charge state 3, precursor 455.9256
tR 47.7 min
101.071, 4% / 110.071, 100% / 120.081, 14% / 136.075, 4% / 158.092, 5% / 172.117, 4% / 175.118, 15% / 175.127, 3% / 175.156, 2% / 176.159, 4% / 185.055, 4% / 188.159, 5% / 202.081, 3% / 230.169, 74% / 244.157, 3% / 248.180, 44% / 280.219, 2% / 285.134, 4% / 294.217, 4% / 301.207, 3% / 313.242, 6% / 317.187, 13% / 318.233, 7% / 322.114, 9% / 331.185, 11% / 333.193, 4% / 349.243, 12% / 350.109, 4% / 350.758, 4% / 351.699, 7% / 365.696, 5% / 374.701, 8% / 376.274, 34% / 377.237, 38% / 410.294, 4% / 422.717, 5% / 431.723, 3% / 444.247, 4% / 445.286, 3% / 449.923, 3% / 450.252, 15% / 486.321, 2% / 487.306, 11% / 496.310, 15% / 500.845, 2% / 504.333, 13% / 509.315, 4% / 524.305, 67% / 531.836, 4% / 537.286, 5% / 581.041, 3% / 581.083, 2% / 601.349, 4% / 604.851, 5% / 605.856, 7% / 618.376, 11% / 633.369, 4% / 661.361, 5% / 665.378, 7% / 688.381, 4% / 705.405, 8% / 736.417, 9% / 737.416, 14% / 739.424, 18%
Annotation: 101.071 = imm(Q) | 110.071 = imm(H) | 120.081 = imm(F) | 202.081 = int. SN | 230.169 = cleaved tag | 244.157 = y2-17^2 | 285.134 = int. FH | 331.185 = b3^2 | 349.243 = a1 | 365.696 = b4-18^2 | 374.701 = b4^2 | 376.274 = y1 | 377.237 = b1 | 422.717 = b5-18^2 | 431.723 = b5^2 | 449.923 = parent-18^3 | 450.252 = parent-17^3 | 486.321 = y2-18 | 487.306 = y2-17 | 496.310 = a2 | 504.333 = y2 | 524.305 = b2 | 601.349 = y3-17 | 618.376 = y3 | 633.369 = a3 | 661.361 = b3 | 688.381 = y4-17 | 705.405 = y4
First choice: [TMT6plex]-FFHSNQK[TMT6plex], probability 0.99
Formula: C58[13C]8H98N14[15N]2O15 | Calculated monoisotopic mass: 1364.7607 Da | Share of listed intensity explained: 67% | Cleavages seen: 6 of 6 | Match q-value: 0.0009 | Order not fixed by the main ion series: none

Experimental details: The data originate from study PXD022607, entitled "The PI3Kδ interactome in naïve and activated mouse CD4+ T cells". The biological material was derived from Mus musculus. Experimental condition: material: CD4+ T cell blasts; extract: streptavidin affinity purification; mixed: p110δ-AviTag vs control pull-down, unstimulated vs TCR-stimulated. Digestion of the proteins employed trypsin. Fragment spectra were generated by HCD and measured on Q Exactive Plus.